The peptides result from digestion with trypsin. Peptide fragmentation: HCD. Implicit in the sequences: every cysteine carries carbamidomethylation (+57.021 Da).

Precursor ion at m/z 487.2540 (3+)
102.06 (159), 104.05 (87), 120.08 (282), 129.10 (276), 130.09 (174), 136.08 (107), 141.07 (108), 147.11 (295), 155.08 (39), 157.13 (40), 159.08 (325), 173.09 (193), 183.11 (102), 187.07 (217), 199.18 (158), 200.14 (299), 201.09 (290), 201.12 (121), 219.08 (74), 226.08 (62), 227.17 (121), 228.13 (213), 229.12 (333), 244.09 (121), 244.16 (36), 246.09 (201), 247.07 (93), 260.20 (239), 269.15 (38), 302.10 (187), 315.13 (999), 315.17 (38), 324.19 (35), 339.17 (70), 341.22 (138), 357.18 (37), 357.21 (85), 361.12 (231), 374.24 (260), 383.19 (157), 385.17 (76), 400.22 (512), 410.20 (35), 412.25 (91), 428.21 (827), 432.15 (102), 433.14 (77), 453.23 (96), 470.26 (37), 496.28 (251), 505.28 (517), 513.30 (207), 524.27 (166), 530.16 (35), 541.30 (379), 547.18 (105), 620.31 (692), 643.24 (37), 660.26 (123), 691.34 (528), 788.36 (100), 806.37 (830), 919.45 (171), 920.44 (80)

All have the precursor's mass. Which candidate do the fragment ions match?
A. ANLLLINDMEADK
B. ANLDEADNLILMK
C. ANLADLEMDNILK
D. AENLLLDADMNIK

Answer: D

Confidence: high
Interpreted peaks:
ion	m/z
immonium E	102.06
immonium M	104.05
y1-H2O	129.10
y1-NH3	130.09
y1	147.11
internal DA-CO	159.08
a2	173.09
internal DA	187.07
internal LL-CO	199.18
internal NL-CO	200.14
b2	201.09
internal LD-CO	201.12
internal DM-CO	219.08
internal EN-H2O	226.08
internal LL	227.17
internal NL	228.13
internal LD	229.12
internal EN	244.09
internal MN	246.09
internal DM	247.07
y2	260.20
internal DAD	302.10
b3	315.13
internal ENL-H2O	339.17
internal NLL	341.22
internal ENL	357.18
y3-NH3	357.21
internal DMN	361.12
y3	374.24
a4	400.22
b4-H2O	410.20
b4	428.21
internal ADMN	432.15
internal DADM	433.14
internal ENLL	470.26
y4	505.28
a5	513.30
b5-NH3	524.27
b5	541.30
y5	620.31
y6	691.34
y7-H2O	788.36
y7	806.37
y8	919.45